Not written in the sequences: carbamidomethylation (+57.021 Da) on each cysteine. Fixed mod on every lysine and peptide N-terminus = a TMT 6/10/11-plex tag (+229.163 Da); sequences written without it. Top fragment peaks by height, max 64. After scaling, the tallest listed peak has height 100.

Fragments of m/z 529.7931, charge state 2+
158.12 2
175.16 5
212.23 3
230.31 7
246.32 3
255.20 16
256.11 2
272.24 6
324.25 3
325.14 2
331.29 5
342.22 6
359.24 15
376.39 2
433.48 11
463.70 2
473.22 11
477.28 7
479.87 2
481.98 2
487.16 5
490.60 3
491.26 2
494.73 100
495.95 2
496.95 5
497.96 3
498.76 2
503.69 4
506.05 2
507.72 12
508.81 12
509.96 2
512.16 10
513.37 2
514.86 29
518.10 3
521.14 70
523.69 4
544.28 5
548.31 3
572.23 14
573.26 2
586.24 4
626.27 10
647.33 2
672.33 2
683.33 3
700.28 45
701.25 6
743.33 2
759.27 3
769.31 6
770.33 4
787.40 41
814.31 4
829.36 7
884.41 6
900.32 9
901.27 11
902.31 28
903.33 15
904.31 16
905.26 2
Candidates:
1) ENVQSPR, 99%
Mods: only the fixed ones | Chemical formula: C41[13C]4H76N13[15N]O15 | Precursor mass error: -0.2 ppm | Intensity explained: 42% | Bonds covered: 5 of 6 | Protein match: Nestin (Nes, Q6P5H2) | Species: Mus musculus | Precursor neutral mass: 1057.572 Da | Residues whose order the peaks leave open: Q4-S5
Annotated peaks:
- y1, 175.16
- y2-NH3, 255.20
- y2, 272.24
- a1, 331.29
- y3 or b1, 359.24
- b2, 473.22
- y4, 487.16
- prec-H2O^2, 521.14
- a3, 544.28
- b3, 572.23
- b3 13C, 573.26
- y5, 586.24
- a4, 672.33
- y6, 700.28
- y6 13C, 701.25
- b5-H2O, 769.31
- b5, 787.40
- b6, 884.41

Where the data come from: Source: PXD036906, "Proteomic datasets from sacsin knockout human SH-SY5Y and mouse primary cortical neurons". The material is from Mus musculus. Proteolytic enzyme: trypsin. Fragmentation technique: CID. Fragment m/z values are accurate only to about 0.5.